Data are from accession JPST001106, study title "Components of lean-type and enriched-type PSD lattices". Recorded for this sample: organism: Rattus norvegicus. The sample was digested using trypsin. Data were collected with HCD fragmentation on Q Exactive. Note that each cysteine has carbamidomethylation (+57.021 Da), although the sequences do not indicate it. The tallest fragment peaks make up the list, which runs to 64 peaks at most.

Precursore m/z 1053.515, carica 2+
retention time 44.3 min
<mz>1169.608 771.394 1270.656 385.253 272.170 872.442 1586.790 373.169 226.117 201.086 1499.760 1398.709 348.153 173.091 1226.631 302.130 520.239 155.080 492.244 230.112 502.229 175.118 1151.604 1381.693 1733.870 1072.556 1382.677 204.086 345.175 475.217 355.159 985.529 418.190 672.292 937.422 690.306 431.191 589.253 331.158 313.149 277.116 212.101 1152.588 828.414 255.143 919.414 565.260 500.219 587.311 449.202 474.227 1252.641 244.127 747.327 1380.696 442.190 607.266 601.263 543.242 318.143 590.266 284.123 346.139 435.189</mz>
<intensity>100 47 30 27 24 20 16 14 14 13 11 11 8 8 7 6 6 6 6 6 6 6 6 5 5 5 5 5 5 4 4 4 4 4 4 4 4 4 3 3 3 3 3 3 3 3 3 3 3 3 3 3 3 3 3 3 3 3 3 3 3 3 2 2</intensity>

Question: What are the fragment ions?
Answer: 175.118 (y1 +R) | 272.170 (y2 +P) | 385.253 (y3 +I) | 587.311 (y5 +SD) | 771.394 (y7 +PS) | 872.442 (y8 +T) | 985.529 (y9 +L) | 1072.556 (y10 +S) | 1169.608 (y11 +P) | 1270.656 (y12 +T) | 1398.709 (y13 +Q) | 1499.760 (y14 +T) | 1586.790 (y15 +S) | 1733.870 (y16 +F) | 173.091 (b2 +AT) | 244.127 (b3 +A) | 373.169 (b4 +E) | 520.239 (b5 +F) | 607.266 (b6 +S) | 937.422 (b9 +TQT) | 255.143 (y2-NH3) | 1151.604 (y11-H2O) | 1152.588 (y11-NH3) | 1252.641 (y12-H2O) | 1380.696 (y13-H2O) | 1381.693 (y13-NH3) | 155.080 (b2-H2O) | 226.117 (b3-H2O) | 355.159 (b4-H2O) | 502.229 (b5-H2O) | 589.253 (b6-H2O) | 690.306 (b7-H2O) | 919.414 (b9-H2O) | 345.175 (a4) | 492.244 (a5) | 201.086 (int(AE)) | 212.101 (int(TQ-H2O)) | 230.112 (int(TQ)) | 277.116 (int(EF)) | 284.123 (int(TAE-H2O)) | 302.130 (int(TAE)) | 313.149 (int(TQT-H2O)) | 331.158 (int(TQT)) | 348.153 (int(AEF)) | 418.190 (int(STQT)) | 449.202 (int(TAEF))

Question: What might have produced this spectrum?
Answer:
1. ATAEFSTQTPSLTPSSDIPR (confidence 99%)

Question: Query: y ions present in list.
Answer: y1, y2, y3, y5, y7, y8, y9, y10, y11, y12, y13, y14, y15 and y16.

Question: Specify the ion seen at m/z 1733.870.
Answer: m/z 1733.870 corresponds to y16, i.e. the last 16 residues (FSTQTPSLTPSSDIPR), charge 1+.

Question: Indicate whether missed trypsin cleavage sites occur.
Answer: No missed cleavages.